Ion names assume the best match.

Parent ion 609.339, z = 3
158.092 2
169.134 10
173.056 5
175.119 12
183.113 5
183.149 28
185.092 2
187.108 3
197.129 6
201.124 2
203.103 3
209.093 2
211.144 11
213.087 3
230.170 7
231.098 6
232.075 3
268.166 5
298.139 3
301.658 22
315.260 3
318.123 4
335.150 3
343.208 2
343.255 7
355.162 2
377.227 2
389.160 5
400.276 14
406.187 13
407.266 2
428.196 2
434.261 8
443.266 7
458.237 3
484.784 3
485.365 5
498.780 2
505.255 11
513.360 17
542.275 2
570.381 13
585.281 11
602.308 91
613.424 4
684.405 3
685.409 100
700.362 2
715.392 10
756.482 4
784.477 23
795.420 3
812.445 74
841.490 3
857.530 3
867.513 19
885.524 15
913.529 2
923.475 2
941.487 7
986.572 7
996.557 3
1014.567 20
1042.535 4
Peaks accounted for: y1-NH3 = 158.092, internal PV-CO = 169.134, internal GD = 173.056, y1 = 175.119, internal VT-H2O = 183.113, internal PL-CO = 183.149, internal PV = 197.129, internal VT = 201.124, internal TE-CO = 203.103, internal PL = 211.144, internal TE-H2O = 213.087, cleaved tag = 230.170, internal TE = 231.098, internal AC(cam) = 232.075, internal PVA = 268.166, y5++ = 301.658, a1 = 315.260, y2-NH3 = 318.123, y2 = 335.150, b1 = 343.255, y3-NH3 = 389.160, b2 = 400.276, y3 = 406.187, internal PLPV = 407.266, internal PVAC(cam) = 428.196, a3 = 485.365, y4 = 505.255, b3 = 513.360, b4 = 570.381, y5-NH3 = 585.281, y5 = 602.308, b5 = 685.409, y6 = 715.392, a6 = 756.482, b6 = 784.477, y7-NH3 = 795.420, y7 = 812.445, a7 = 857.530, b7-H2O = 867.513, b7 = 885.524, y8-H2O = 923.475, y8 = 941.487, a8 = 986.572, b8-H2O = 996.557, b8 = 1014.567, y9 = 1042.535
Interpretation: (tmt)-LGIGDVTEPLPVAC(cam)R
Certainty: 99%
PTMs: a TMT 6/10/11-plex tag on the N-terminus and carbamidomethylation on C14
Share of listed intensity explained: 92%
Backbone bonds with an ion: 14 of 14
From protein: LL-diaminopimelate aminotransferase (dapL, Q31PY6)
Taxon: Synechococcus elongatus

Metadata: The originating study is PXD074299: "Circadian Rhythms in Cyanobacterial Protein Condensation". The biological material was derived from Synechococcus elongatus PCC 7942 = FACHB-805. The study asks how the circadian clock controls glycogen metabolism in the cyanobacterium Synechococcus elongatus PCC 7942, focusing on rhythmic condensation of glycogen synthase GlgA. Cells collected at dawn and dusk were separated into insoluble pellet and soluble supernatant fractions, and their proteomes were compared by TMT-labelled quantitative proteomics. The sample was digested using trypsin. Spectra were acquired by HCD fragmentation; the instrument was Orbitrap Fusion Lumos.